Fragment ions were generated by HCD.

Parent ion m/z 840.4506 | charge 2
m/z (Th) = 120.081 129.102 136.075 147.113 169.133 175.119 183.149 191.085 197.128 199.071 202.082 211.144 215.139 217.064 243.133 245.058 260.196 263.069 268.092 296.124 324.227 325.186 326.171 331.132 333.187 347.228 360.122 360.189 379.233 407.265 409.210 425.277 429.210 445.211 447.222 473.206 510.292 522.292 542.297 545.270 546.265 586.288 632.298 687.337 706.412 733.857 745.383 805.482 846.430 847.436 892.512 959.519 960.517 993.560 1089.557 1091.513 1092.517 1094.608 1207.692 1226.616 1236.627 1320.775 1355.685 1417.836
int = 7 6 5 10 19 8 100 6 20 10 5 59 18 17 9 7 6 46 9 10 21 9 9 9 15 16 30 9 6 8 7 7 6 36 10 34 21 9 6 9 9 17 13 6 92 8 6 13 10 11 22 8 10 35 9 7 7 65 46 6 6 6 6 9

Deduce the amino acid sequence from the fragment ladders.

With a charge of 2+, the precursor at m/z 840.4506 amounts to 1678.887 Da as a neutral molecule.

y ladder, read from the C-terminal end, beginning with water plus a proton (19.018):
y1 147.113: +128.095 = K
y2 260.196: +113.083 = L/I
y3 347.228: +87.032 = S
y4 510.292: +163.064 = Y
y6 706.412: +196.120 = possibly P + V (order not shown)
y7 805.482: +99.070 = V
y8 892.512: +87.030 = S
y9 993.560: +101.048 = T
y10 1094.608: +101.048 = T
y11 1207.692: +113.084 = L/I
y12 1320.775: +113.083 = L/I
y13 1417.836: +97.061 = P
Step from the last y ion to MH+: 262.06 = possibly D + M(+15.99) (order not shown)

In the b series, reading runs from the N-terminus and begins at a proton (1.007):
b2 263.069: +262.062 = possibly D + M(+15.99), or M + M (order not shown)
b3 360.122: +97.053 = P
b4 473.206: +113.084 = L/I
b5 586.288: +113.082 = L/I
b6 687.337: +101.049 = T

These steps get as far as [262.062 Da]PLLTTSV[196.120 Da]YSLK, leaving the gaps open. Mass does not tell L from I, so L stands for either.

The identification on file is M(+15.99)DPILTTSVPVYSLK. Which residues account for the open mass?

M(+15.99)D weighs 262.062, for the gap of 262.062.
PV weighs 196.121, for the gap of 196.120.
Peptide mass: 1678.885 Da (calculated).

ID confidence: near certain, 99%
Matched peaks: y1 +K = 147.113; y2 +L = 260.196; y3 +S = 347.228; y4 +Y = 510.292; y6 +PV = 706.412; y7 +V = 805.482; y8 +S = 892.512; y9 +T = 993.560; y10 +T = 1094.608; y11 +L = 1207.692; y12 +I = 1320.775; y13 +P = 1417.836; b2 +M(+15.99)D = 263.069; b3 +P = 360.122; b4 +I = 473.206; b5 +L = 586.288; b6 +T = 687.337; y1-H2O = 129.102; b2-CH4SO = 199.071; b2-H2O = 245.058; b3-CH4SO = 296.124; b4-CH4SO = 409.210; b5-CH4SO = 522.292; a4 = 445.211; VP-CO internal = 169.133; PI-CO internal = 183.149; VP internal = 197.128; PI internal = 211.144; LT internal = 215.139; PIL internal = 324.227; DPI internal = 326.171; PVY internal = 360.189; PILT internal = 425.277; PVYS internal = 447.222; imm Y = 136.075
Looks chimeric with: ELSNFELTLSPDGTR/2 at m/z 839.92, with y1 = 175.119; b2 = 243.133; y3 = 333.187; y5 = 545.270; y6 = 632.298; y7 = 745.383; y8 = 846.430; y9 = 959.519